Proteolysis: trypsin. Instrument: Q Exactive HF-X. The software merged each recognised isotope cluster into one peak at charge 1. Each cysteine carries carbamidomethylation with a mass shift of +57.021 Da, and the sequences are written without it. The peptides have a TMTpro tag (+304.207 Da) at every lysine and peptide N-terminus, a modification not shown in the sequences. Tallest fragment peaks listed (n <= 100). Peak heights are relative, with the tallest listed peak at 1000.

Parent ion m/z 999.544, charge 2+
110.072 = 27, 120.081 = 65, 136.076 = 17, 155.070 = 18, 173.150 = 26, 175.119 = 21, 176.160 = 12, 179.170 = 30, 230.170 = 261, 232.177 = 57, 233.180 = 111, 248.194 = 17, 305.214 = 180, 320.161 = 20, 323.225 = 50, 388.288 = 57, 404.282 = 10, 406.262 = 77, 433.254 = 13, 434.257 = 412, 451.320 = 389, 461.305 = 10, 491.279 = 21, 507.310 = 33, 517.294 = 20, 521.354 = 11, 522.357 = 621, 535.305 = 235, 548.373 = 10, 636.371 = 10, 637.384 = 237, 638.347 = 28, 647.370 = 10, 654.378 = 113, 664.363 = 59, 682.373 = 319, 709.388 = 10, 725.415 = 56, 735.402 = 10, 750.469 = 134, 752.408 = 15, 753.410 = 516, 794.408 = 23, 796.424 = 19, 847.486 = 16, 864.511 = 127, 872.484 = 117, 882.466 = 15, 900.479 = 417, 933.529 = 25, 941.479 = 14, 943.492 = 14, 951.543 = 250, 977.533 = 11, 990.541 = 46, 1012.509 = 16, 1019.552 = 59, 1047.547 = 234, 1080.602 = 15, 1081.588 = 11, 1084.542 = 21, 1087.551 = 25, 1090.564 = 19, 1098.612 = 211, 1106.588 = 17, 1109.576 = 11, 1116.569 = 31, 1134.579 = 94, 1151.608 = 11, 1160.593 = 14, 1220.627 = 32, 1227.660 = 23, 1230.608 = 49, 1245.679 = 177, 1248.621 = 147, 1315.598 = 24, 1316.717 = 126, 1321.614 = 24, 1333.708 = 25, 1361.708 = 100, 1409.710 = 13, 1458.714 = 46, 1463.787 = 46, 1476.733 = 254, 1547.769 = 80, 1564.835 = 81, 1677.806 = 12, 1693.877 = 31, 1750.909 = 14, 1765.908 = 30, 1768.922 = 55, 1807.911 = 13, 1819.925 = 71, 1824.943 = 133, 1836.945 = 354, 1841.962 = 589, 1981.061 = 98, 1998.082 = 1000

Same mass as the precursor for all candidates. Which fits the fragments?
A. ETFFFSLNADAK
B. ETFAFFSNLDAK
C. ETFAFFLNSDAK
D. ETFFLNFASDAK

B
Match counts for b and y ions: 12 for A, 22 for B, 18 for C and 12 for D.

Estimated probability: 99%
Peaks accounted for:
| m/z | ion |
|---|---|
| 451.320 | y1 |
| 522.357 | y2 |
| 637.384 | y3 |
| 750.469 | y4 |
| 864.511 | y5 |
| 951.543 | y6 |
| 1098.612 | y7 |
| 1245.679 | y8 |
| 1316.717 | y9 |
| 1463.787 | y10 |
| 1564.835 | y11 |
| 434.257 | b1 |
| 535.305 | b2 |
| 682.373 | b3 |
| 753.410 | b4 |
| 900.479 | b5 |
| 1047.547 | b6 |
| 1134.579 | b7 |
| 1248.621 | b8 |
| 1361.708 | b9 |
| 1476.733 | b10 |
| 1547.769 | b11 |
| 847.486 | y5-17 |
| 933.529 | y6-18 |
| 1080.602 | y7-18 |
| 1081.588 | y7-17 |
| 1227.660 | y8-18 |
| 517.294 | b2-18 |
| 664.363 | b3-18 |
| 735.402 | b4-18 |
| 882.466 | b5-18 |
| 1116.569 | b7-18 |
| 1230.608 | b8-18 |
| 1458.714 | b10-18 |
| 406.262 | a1 |
| 507.310 | a2 |
| 654.378 | a3 |
| 725.415 | a4 |
| 872.484 | a5 |
| 1019.552 | a6 |
| 1106.588 | a7 |
| 1220.627 | a8 |
| 1333.708 | a9 |
| 990.541 | parent-18^2 |
| 1998.082 | parent |
| 320.161 | int(TFA) |
| 120.081 | imm F |
| 305.214 | whole tag |